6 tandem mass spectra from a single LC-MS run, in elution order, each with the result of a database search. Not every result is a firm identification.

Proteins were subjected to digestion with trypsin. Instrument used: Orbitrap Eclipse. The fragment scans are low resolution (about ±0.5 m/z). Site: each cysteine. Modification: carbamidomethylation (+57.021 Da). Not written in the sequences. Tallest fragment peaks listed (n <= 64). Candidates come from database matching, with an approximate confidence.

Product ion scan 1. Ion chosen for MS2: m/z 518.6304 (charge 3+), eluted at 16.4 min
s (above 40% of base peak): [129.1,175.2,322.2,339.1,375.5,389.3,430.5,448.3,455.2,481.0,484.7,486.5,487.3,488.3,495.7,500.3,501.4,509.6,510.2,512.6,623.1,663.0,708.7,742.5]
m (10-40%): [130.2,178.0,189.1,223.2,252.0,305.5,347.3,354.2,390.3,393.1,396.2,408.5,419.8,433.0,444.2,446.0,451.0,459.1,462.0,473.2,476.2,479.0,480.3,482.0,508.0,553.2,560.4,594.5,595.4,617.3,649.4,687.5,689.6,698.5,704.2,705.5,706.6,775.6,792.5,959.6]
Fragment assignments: y1+ at 175.2 | y3+ at 389.3 | y5+ at 617.3 | y7+ at 775.6 | y9+ at 959.6 | y9++ at 480.3 | b6+ at 595.4 | precursor-H2O+++ at 512.6
Candidates:
- AAARPKPSASEVLTR, near certain
Error: +0.5 ppm
Matched intensity: 15%
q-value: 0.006

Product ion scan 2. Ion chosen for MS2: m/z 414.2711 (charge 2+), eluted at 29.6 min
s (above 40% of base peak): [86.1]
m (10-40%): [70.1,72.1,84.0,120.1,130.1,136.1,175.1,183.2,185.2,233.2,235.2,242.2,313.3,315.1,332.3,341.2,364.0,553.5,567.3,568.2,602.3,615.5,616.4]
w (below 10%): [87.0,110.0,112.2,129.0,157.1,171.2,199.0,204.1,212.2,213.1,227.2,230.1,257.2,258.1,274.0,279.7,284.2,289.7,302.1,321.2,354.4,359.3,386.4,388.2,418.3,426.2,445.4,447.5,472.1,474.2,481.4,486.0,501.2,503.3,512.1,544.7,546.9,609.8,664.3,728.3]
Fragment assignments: y2+ at 204.1 | y3+ at 332.3 | y4+ at 445.4 | y6+ at 615.5 | b2+ at 213.1 | b3+ at 284.2 | y1-NH3+ at 130.1 | y3-NH3+ at 315.1 | a2+ at 185.2 | imm. V at 72.1
Candidates:
- LVAVLQGK, likely

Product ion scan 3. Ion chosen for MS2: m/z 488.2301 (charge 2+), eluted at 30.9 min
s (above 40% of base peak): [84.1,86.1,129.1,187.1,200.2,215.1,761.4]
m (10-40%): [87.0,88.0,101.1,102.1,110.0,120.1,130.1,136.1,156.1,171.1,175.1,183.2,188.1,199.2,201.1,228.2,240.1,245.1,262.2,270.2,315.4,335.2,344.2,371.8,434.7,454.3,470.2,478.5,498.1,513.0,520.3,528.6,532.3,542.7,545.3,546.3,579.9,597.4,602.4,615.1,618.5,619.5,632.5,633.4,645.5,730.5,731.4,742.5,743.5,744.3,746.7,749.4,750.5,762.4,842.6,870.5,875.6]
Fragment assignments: y1+ at 175.1 | y4+ at 545.3 | y5+ at 632.5 | y6+ at 761.4 | b2+ at 215.1 | b3+ at 344.2 | a1+ at 88.0 | a2+ at 187.1 | y6+ M+1 at 762.4
Candidates:
- DVESPSWR, very likely
Error: -0.1 ppm
Matched intensity: 26%
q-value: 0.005

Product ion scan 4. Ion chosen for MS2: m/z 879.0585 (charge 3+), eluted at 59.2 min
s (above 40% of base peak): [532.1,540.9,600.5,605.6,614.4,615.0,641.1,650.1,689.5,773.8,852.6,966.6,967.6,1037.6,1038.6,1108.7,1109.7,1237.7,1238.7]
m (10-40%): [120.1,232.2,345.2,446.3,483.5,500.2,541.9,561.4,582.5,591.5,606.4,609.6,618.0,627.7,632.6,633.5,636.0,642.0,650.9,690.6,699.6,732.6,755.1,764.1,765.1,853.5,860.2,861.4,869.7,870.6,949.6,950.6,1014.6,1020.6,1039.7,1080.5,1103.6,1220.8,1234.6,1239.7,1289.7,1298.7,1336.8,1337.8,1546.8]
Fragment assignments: nothing assigned
Candidates: unidentified

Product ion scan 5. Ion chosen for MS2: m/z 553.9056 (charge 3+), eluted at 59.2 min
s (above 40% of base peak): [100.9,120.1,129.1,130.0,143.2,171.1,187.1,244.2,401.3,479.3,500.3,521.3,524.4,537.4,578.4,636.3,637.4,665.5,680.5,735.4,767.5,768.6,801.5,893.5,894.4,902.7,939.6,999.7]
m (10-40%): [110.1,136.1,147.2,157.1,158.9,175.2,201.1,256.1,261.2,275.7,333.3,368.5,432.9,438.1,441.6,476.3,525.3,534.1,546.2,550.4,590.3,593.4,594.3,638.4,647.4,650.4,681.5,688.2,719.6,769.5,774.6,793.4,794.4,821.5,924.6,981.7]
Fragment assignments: nothing assigned
Candidates: no reliable match

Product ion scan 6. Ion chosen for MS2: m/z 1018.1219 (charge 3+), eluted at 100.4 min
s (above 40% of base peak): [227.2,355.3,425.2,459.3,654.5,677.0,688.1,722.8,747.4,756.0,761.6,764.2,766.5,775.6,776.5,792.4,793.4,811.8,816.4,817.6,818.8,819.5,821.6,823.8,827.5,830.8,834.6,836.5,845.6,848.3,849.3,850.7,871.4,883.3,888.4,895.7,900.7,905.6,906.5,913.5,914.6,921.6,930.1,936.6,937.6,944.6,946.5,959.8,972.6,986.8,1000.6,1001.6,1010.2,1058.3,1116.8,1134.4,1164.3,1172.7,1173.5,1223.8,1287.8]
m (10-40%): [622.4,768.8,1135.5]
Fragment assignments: y6+ at 766.5 | y7+ at 913.5 | y8+ at 1000.6 | y10+ at 1172.7 | y11+ at 1287.8 | b8+ at 905.6 | b15++ at 848.3 | b8+ M+1 at 906.5 | y8+ M+1 at 1001.6 | y10+ M+1 at 1173.5
Candidates:
- LLASEIYDILQSSNM[+15.9949]ADGDSFNEM[+15.9949]NSR, likely